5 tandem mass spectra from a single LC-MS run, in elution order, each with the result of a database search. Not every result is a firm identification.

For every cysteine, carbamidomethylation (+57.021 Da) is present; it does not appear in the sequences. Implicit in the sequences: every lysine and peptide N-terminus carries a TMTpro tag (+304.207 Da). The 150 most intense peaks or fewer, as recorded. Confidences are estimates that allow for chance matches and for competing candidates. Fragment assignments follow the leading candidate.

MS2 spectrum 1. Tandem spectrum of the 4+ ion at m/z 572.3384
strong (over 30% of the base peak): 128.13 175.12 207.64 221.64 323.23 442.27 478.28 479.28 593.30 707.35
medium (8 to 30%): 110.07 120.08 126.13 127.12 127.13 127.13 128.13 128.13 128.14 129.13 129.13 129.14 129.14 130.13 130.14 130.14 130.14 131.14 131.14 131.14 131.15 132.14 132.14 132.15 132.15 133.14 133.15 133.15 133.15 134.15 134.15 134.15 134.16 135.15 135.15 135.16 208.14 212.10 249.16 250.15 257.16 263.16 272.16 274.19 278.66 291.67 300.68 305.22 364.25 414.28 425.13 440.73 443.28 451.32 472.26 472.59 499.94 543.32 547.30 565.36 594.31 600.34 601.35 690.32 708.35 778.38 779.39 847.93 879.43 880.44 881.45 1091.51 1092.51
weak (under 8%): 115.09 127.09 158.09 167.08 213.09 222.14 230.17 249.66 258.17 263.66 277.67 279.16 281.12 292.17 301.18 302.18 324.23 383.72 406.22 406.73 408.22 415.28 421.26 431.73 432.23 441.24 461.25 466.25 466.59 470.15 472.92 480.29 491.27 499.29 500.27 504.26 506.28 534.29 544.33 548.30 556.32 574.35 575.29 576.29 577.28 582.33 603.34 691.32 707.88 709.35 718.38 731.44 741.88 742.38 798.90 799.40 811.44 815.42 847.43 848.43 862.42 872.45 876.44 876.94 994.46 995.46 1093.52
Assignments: -
Best candidate: no confident match

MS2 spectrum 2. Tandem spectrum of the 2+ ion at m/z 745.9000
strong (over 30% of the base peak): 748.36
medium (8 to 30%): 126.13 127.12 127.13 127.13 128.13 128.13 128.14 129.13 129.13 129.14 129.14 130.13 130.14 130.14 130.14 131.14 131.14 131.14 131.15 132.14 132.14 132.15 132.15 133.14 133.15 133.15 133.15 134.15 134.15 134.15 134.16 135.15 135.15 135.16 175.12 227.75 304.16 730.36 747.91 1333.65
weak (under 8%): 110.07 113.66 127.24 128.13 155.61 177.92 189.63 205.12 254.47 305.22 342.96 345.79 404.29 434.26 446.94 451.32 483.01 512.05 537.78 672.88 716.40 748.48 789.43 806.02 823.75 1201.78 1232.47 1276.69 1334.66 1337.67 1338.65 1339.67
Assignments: -
Best candidate: no peptide assigned

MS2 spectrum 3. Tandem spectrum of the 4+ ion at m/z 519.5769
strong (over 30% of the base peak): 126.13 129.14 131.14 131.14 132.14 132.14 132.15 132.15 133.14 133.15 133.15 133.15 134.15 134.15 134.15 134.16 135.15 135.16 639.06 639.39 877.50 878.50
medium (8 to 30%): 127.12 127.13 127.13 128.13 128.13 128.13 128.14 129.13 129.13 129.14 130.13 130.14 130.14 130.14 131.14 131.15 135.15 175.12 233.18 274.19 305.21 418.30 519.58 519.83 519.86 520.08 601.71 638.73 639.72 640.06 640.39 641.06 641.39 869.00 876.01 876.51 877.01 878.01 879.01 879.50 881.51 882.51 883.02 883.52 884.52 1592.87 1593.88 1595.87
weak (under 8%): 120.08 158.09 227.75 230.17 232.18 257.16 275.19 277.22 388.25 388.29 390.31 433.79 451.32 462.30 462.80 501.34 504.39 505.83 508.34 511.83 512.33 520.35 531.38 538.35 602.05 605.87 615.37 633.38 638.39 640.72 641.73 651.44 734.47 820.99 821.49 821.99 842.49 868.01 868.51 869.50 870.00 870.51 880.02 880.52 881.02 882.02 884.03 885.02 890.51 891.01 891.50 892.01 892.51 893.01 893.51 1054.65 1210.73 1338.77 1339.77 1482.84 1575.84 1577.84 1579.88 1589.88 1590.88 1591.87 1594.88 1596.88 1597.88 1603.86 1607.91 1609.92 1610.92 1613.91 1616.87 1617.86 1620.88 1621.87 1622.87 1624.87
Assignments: y1 +R (175.12), y2 +V (274.19), y9 (1338.77), b2^2+ +KE (433.79), b3^2+ +G (462.30), b4^2+ +V (511.83), y1-NH3 (158.09), y2-NH3 (257.16), p^4+ (519.58), imm. F (120.08), whole tag (305.21), reporter (126.13), reporter (127.12), reporter (127.13), reporter (127.13), reporter (128.13), reporter (128.13), reporter (128.13), reporter (128.14), reporter (129.13), reporter (129.13), reporter (129.14), reporter (129.14), reporter (130.13), reporter (130.14), reporter (130.14), reporter (130.14), reporter (131.14), reporter (131.14), reporter (131.14), reporter (131.15), reporter (132.14), reporter (132.14), reporter (132.15), reporter (132.15), reporter (133.14), reporter (133.15), reporter (133.15), reporter (133.15), reporter (134.15), reporter (134.15), reporter (134.15), reporter (134.16), reporter (135.15), reporter (135.15), reporter (135.16), y2 M+1 (275.19), b3^2+ M+1 (462.80), b4^2+ M+1 (512.33), y9 M+1 (1339.77)
Best candidate: KEGVFAKEVR, 0.90
Formula: C76[13C]21H162N18[15N]6O24
Theoretical neutral mass: 2074.2720 Da
Explained intensity: 64%
Bonds covered: 6 of 9
From protein: Fatty acid synthase (FASN, P49327)

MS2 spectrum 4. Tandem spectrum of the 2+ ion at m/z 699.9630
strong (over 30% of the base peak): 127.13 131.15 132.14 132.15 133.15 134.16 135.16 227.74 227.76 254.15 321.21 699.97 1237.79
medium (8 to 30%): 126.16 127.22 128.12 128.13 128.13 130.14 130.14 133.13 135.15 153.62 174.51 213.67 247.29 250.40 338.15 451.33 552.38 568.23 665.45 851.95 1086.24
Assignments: -
Best candidate: no reliable match

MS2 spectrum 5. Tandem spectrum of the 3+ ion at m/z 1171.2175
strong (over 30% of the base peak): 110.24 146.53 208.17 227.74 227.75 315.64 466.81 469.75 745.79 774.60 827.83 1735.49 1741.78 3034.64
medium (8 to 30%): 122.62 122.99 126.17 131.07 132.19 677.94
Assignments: -
Best candidate: unknown

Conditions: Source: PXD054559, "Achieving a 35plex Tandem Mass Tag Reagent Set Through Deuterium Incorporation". Sample from Homo sapiens. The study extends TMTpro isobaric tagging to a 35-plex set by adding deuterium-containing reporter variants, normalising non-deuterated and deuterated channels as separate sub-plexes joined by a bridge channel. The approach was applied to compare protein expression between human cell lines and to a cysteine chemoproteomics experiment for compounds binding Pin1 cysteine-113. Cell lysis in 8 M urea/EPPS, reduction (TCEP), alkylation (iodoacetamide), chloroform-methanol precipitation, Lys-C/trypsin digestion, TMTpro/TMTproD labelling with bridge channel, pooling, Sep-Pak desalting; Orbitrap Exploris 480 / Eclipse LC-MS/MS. Experimental condition: material: cells. Digestion enzyme: trypsin. Peptides were fragmented with HCD.